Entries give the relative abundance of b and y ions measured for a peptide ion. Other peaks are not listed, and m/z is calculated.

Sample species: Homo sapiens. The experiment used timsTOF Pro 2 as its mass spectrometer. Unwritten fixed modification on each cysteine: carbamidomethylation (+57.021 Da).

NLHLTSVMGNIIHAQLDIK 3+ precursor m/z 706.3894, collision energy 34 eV
[
(260.197 76) [y2]
(365.193 34) [b3]
(478.277 53) [b4]
(534.269 100) [b10²⁺]
(676.871 14) [y12²⁺]
(687.404 84) [y6]
(765.425 13) [b7]
(824.462 28) [y7]
(929.486 49) [b17²⁺]
(937.547 44) [y8]
(945.517 76) [y17²⁺]
(953.487 30) [b9]
(1050.631 25) [y9]
(1067.530 41) [b10]
(1180.614 20) [b11]
(1221.695 43) [y11]
]

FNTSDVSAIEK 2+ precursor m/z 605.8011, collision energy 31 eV
[
(363.166 63) [b3]
(450.198 93) [b4]
(460.277 100) [y4]
(547.309 77) [y5]
(646.377 81) [y6]
(761.404 54) [y7]
(848.436 81) [y8]
(949.484 76) [y9]
(1063.527 77) [y10]
]

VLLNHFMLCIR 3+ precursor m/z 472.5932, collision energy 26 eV
[
(488.746 92) [y7²⁺]
(545.768 65) [y8²⁺]
(561.318 59) [y4]
(602.310 59) [y9²⁺]
(658.852 34) [y10²⁺]
(692.358 100) [y5]
(724.414 29) [b6]
(839.427 60) [y6]
(855.455 32) [b7]
(976.486 38) [y7]
]

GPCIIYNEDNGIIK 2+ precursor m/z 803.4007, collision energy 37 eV
[
(260.197 57) [y2]
(315.112 83) [b3]
(428.196 41) [b4]
(430.302 34) [y4]
(541.280 44) [b5]
(544.345 39) [y5]
(659.372 35) [y6]
(704.344 37) [b6]
(788.415 30) [y7]
(818.387 28) [b7]
(902.458 48) [y8]
(1065.521 31) [y9]
(1178.605 100) [y10]
(1233.521 47) [b11]
(1291.689 48) [y11]
]

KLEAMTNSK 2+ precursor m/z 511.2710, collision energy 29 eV
[
(371.229 100) [b3]
(573.307 65) [b5]
(651.313 92) [y6]
(674.354 65) [b6]
(780.356 77) [y7]
(893.440 54) [y8]
]

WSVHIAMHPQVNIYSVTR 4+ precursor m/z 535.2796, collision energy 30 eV
[
(375.235 39) [y3]
(462.267 61) [y4]
(481.737 99) [b8²⁺]
(510.246 74) [b4]
(594.293 63) [b10²⁺]
(623.330 88) [b5]
(625.330 100) [y5]
(643.827 92) [b11²⁺]
(700.848 68) [b12²⁺]
(757.390 51) [b13²⁺]
(852.457 59) [y7]
(962.466 78) [b8]
(1187.578 32) [b10]
]

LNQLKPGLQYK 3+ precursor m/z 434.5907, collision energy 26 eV
[
(310.176 39) [y2]
(353.200 100) [y6²⁺]
(356.193 46) [b3]
(438.235 39) [y3]
(537.819 42) [y9²⁺]
(594.840 60) [y10²⁺]
(608.340 53) [y5]
(705.393 44) [y6]
(833.488 32) [y7]
(946.572 25) [y8]
]

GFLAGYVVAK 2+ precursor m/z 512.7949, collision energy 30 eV
[
(218.150 33) [y2]
(317.218 34) [y3]
(416.287 53) [y4]
(446.240 26) [b5]
(636.372 55) [y6]
(707.409 100) [y7]
(708.372 35) [b7]
(820.493 44) [y8]
]

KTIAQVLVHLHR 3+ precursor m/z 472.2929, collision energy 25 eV
[
(343.234 14) [b3]
(387.740 73) [y6²⁺]
(425.262 55) [y3]
(437.275 78) [y7²⁺]
(501.304 77) [y8²⁺]
(536.822 54) [y9²⁺]
(542.330 49) [b5]
(562.321 35) [y4]
(593.364 100) [y10²⁺]
(641.398 33) [b6]
(643.888 60) [y11²⁺]
(661.389 57) [y5]
(754.482 99) [b7]
(774.473 85) [y6]
(853.551 61) [b8]
(873.542 99) [y7]
(1001.600 63) [y8]
]

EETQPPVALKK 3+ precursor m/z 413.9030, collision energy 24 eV
[
(328.229 17) [y6²⁺]
(376.755 100) [y7²⁺]
(440.784 27) [y8²⁺]
(459.329 63) [y4]
(488.199 40) [b4]
(558.397 85) [y5]
(655.450 68) [y6]
(752.503 100) [y7]
]

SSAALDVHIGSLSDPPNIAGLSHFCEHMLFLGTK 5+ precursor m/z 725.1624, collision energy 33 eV
[
(418.266 35) [y4]
(565.334 43) [y5]
(678.419 27) [y6]
(803.879 83) [y13²⁺]
(888.932 100) [y15²⁺]
(924.450 45) [y16²⁺]
(946.518 19) [y8]
(980.992 4) [y17²⁺]
(1038.521 23) [b11]
(1086.540 40) [y19²⁺]
(1135.066 38) [y20²⁺]
(1192.580 52) [y21²⁺]
(1235.591 39) [y10]
(1353.664 25) [b14]
]